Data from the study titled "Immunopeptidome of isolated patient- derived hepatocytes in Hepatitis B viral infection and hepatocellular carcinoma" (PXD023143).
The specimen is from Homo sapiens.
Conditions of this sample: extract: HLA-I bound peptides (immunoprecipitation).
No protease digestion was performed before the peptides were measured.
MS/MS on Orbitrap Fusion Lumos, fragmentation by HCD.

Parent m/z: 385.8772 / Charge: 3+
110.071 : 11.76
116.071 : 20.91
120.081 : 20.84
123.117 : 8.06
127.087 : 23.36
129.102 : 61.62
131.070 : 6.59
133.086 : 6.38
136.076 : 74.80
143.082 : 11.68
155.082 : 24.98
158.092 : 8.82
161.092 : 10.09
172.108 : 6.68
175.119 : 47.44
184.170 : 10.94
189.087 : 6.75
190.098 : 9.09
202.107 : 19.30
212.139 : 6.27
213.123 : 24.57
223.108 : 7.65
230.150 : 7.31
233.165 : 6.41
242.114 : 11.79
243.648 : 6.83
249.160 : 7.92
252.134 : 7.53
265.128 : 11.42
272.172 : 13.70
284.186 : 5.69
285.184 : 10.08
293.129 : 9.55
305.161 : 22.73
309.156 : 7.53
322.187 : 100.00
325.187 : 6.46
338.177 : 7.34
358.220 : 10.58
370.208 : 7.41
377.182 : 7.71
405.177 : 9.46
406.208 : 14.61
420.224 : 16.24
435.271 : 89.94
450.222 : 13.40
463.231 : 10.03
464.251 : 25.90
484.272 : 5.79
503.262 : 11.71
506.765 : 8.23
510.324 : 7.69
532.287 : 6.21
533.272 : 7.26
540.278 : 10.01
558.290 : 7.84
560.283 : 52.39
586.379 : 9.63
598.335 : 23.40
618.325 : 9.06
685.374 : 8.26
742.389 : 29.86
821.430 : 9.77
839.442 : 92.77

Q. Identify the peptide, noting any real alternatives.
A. STKPGSYIFR [99%]

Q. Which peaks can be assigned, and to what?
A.
120.081 Imm-F
127.087 internal-PG-CO
136.076 Imm-Y
155.082 internal-PG
158.092 y1-NH3
161.092 a2
175.119 y1
189.087 b2
212.139 internal-TK-H2O
230.150 internal-TK
242.114 internal-PGS
305.161 y2-NH3
322.187 y2
370.208 internal-KPGS
405.177 internal-PGSY
420.224 y7 2+
435.271 y3
484.272 y8 2+
540.278 b6-H2O
558.290 b6
598.335 y4
685.374 y5
742.389 y6
821.430 y7-H2O
839.442 y7

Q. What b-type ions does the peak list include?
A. b2 and b6.

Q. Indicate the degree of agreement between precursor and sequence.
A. The calculated value is m/z 385.8767, and the resulting error is +1.2 ppm.

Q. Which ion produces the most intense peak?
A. m/z 322.187 is due to y2, that is, the last 2 residues (FR), charge 1+.